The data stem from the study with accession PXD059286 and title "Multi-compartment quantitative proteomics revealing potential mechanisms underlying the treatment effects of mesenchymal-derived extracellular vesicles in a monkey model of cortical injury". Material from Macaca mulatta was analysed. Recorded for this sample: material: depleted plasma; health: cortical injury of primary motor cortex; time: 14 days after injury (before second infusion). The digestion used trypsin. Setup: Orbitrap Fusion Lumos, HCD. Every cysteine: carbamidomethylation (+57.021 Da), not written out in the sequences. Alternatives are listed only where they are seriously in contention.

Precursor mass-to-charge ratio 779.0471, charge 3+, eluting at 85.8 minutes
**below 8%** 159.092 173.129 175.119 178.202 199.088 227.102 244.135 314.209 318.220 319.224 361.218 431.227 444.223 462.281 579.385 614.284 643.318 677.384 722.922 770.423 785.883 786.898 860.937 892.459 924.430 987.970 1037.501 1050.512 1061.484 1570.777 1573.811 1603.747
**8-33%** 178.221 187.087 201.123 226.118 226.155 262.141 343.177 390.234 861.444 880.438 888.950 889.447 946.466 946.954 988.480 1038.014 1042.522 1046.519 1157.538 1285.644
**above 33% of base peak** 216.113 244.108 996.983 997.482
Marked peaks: 262.141 y2 +DK; 390.234 y3 +K; 677.384 y6 +STV; 1042.522 y8 +YW[+15.9949]; 1157.538 y9 +D; 1285.644 y10 +K; 643.318 y10^2+; 786.898 y13^2+ +SSL; 888.950 y15^2+ +GF; 946.466 y16^2+ +D; 996.983 y17^2+ +T; 1046.519 y18^2+ +V; 244.108 b2 +GW; 343.177 b3 +V; 444.223 b4 +T; 1037.501 b18^2+; 861.444 y7-H2O; 431.227 y7-H2O^2+; 880.438 y15-NH3^2+; 987.970 y17-H2O^2+; 988.480 y17-NH3^2+; 1038.014 y18-NH3^2+; 216.113 a2; 173.129 internal-VT-CO; 201.123 internal-VT; 159.092 imm. W; 889.447 y15^2+ isotope; 997.482 y17^2+ isotope
Top hit: GWVTDGFSSLKDYW[+15.9949]STVKDK, moderate